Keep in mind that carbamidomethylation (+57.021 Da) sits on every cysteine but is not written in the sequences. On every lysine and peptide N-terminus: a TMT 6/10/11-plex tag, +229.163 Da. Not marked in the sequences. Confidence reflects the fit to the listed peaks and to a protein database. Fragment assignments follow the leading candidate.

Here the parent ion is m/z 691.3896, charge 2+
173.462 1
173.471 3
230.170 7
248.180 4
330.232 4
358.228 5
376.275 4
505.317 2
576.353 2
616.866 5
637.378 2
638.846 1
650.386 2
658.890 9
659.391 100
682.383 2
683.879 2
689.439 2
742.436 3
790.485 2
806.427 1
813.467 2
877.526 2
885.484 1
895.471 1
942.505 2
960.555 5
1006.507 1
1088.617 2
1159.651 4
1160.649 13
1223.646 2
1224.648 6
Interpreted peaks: 230.170 [tag ion] | 330.232 [a1] | 358.228 [b1] | 376.275 [y1] | 505.317 [y2] | 576.353 [y3] | 659.391 [precursor-64^2] | 682.383 [precursor-18^2] | 689.439 [y4] | 790.485 [y5] | 806.427 [b5] | 813.467 [b6-64] | 942.505 [b7-64] | 960.555 [y7-64] | 1006.507 [b7]
Assignment: QM[Oxidation]STLAEK (90%)
Molecular formula: C53[13C]8H106N12[15N]2O19S
Calculated mass: 1380.7688 Da
Cleavages seen: 6 of 7
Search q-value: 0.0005
Protein: Trehalose synthase-like protein (CTHT_0019540, G0S338)
Position in protein: 338-345
Neutral mass: 1380.765 Da

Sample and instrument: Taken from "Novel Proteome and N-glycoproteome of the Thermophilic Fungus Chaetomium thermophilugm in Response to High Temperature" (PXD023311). Origin (species): Thermochaetoides thermophila. Experimental condition: strain: CGMCC 3.17990; material: mycelium; medium: CCM medium; time: 3 days growth; temperature: 30, 50 and 55 °C mixed in one TMT set; fraction: 16. Proteolysis was carried out with trypsin. For these measurements the instrument was Q Exactive Plus and fragmentation was done by HCD.